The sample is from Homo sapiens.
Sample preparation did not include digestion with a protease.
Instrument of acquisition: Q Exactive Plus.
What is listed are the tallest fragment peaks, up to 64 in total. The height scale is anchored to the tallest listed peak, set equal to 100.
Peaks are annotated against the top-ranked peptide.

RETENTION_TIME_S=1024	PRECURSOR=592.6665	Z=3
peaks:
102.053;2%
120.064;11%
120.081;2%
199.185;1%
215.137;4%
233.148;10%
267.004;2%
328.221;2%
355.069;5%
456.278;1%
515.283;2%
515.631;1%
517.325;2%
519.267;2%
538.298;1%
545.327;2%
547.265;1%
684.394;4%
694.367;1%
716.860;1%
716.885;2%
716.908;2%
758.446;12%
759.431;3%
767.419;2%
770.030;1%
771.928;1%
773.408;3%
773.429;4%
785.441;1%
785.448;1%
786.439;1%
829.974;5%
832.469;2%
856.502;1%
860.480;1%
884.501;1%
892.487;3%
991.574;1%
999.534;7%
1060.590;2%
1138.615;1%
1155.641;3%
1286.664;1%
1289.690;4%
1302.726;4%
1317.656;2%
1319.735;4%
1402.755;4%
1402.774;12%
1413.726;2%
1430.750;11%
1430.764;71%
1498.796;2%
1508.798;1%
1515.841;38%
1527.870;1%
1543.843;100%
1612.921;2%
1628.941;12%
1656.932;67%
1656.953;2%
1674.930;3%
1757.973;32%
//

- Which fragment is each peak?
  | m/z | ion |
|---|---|
| 120.06 | y1 |
| 233.15 | y2 |
| 892.49 | y7 |
| 991.57 | y8 |
| 456.28 | b3 |
| 684.39 | b5 |
| 785.44 | b6 |
| 884.50 | b7 |
| 999.53 | b8 |
| 1155.64 | b9 |
| 1430.75 | b11 |
| 1543.84 | b12 |
| 1656.93 | b13 |
| 102.05 | y1-H2O |
| 215.14 | y2-H2O |
| 328.22 | y3-H2O |
| 538.30 | y9-NH3²⁺ |
| 1302.73 | y11-H2O |
| 767.42 | b6-H2O |
| 1138.62 | b9-NH3 |
| 1413.73 | b11-NH3 |
| 1402.77 | a11 |
| 1628.94 | a13 |
| 547.27 | int DRFQ |
| 120.08 | immonium F |

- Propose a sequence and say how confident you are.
  LWRVETVDRFQILT (confidence 0.99)

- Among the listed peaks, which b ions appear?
  b3, b5, b6, b7, b8, b9, b11, b12 and b13.

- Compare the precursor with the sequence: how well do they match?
  m/z (calc) = 592.6649; error = +2.6 ppm.

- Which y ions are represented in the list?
  y1, y2, y7 and y8.

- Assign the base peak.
  The m/z 1543.843 peak is b12, meaning the first 12 residues (LWRVETVDRFQI), charge 1+.